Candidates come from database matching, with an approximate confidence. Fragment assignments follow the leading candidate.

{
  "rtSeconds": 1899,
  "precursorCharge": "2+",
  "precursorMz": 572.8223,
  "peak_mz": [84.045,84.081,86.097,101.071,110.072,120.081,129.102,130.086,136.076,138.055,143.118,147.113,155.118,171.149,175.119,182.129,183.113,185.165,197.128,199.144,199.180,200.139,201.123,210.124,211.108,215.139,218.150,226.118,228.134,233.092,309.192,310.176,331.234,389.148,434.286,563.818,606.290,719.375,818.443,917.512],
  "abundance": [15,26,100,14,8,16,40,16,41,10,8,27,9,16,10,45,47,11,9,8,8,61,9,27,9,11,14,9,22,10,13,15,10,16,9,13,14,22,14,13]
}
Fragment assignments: y1 (147.11), y2 (218.15), y3 (331.23), y5 (606.29), y6 (719.38), y7 (818.44), y8 (917.51), b2 (228.13), y1-H2O (129.10), y1-NH3 (130.09), y2-NH3 (201.12), b2-H2O (210.12), b2-NH3 (211.11), b3-H2O (309.19), b3-NH3 (310.18), a1 (101.07), a2 (200.14), precursor-H2O^2+ (563.82), internal VV-CO (171.15), internal VV (199.14), internal LC[+57.0215]N[+0.9840] (389.15), Imm-Q-NH3 (84.05), Imm-K-NH3 (84.08), Imm-L/I (86.10)
Call: QVVVLC[+57.0215]N[+0.9840]LAK [0.99]
PTMs: carbamidomethylation on C6 and deamidation on N7; Molecular formula: C50H89N13O15S; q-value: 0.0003; Protein: tRNA-binding protein (VSAL_II1003, B6ESR2); Protein's organism: Aliivibrio salmonicida; Neutral mass: 1143.630 Da

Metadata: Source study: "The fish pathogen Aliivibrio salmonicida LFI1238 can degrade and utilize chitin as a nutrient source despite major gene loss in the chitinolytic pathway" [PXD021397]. organism=Aliivibrio salmonicida LFI1238. Recorded for this sample: strain: LFI1238; medium: minimal medium with 1% beta-chitin as sole carbon source; time: mid-exponential phase. Proteins were digested with trypsin. Data were collected with HCD fragmentation on Q Exactive.